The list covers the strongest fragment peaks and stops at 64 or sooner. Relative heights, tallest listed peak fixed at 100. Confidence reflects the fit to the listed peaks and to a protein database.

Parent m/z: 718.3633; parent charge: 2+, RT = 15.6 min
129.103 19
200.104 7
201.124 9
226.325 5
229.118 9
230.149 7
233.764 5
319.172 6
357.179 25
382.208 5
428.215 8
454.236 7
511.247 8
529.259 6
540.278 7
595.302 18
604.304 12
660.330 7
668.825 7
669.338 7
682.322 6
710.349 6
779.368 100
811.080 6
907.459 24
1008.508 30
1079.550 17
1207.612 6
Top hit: VEQATKPSFESGR
P(correct): 99%
Calculated mass: 1434.7103 Da
Mass error: +1.2 ppm
Matched intensity: 84%
Cleavages seen: 8 of 12
Protein match: RNA-binding motif protein, X chromosome (RBMX, P38159)
Protein positions: 81-93
Protein's organism: Homo sapiens
Neutral mass: 1434.712 Da
Order not fixed by the main ion series: S8-E10, S11-R13
What each peak is:
ion	m/z
y7	779.368
y9	1008.508
b3	357.179
y8	907.459
y11-18^2	595.302
y10	1079.550
y11^2	604.304
a2	201.124
b2	229.118
b4	428.215
b5-18	511.247
y12^2	668.825
int. TK	230.149
y8^2	454.236
int. QA	200.104
y10^2	540.278
y3	319.172
y11	1207.612
b5	529.259
y6	682.322

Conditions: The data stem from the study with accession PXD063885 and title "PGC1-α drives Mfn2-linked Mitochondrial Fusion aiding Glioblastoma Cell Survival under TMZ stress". In terms of species, the sample is from Homo sapiens. Proteins reduced with TCEP, alkylated with iodoacetamide, trypsin-digested for 16 h at 37°C, C18-cleaned, dried and resuspended in 2% acetonitrile with 0.1% formic acid; analysed on an Orbitrap Exploris 240. Digestion protease: trypsin. Peptides were fragmented with HCD and the spectra were recorded on Orbitrap Exploris 240.